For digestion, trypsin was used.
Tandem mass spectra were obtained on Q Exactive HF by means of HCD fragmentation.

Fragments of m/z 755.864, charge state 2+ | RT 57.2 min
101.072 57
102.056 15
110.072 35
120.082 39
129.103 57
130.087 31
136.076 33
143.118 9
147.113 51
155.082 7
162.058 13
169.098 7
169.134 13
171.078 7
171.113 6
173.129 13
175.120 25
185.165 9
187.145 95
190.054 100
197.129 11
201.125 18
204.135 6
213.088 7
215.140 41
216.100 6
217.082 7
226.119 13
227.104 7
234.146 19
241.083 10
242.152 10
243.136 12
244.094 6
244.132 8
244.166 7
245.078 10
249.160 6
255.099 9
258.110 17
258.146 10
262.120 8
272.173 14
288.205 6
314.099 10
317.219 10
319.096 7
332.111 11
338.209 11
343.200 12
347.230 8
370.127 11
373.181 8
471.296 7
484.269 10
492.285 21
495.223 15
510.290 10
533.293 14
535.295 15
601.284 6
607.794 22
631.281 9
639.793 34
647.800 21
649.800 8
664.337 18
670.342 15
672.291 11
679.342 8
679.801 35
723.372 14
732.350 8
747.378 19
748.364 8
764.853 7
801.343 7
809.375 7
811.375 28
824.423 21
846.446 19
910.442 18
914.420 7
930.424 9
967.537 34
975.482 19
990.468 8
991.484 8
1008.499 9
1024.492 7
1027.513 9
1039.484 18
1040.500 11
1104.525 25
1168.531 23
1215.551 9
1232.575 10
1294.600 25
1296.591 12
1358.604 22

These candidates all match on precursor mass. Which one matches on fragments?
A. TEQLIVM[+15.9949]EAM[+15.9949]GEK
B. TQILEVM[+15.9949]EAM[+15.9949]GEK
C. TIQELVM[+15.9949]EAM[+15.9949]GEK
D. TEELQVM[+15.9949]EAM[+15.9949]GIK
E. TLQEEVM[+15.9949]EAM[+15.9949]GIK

E.

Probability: 99%
Annotation:
| m/z | ion |
|---|---|
| 101.072 | immonium Q |
| 102.056 | immonium E |
| 129.103 | y1-H2O |
| 130.087 | y1-NH3 |
| 147.113 | y1 |
| 187.145 | a2 |
| 197.129 | b2-H2O |
| 215.140 | b2 |
| 317.219 | y3 |
| 343.200 | b3 |
| 471.296 | y5-CH4SO |
| 535.295 | y5 |
| 601.284 | b5 |
| 639.793 | y11-H2O++ |
| 664.337 | y6 |
| 747.378 | y7-CH4SO |
| 811.375 | y7 |
| 846.446 | y8-CH4SO |
| 910.442 | y8 |
| 975.482 | y9-CH4SO |
| 1039.484 | y9 |
| 1104.525 | y10-CH4SO |
| 1168.531 | y10 |
| 1296.591 | y11 |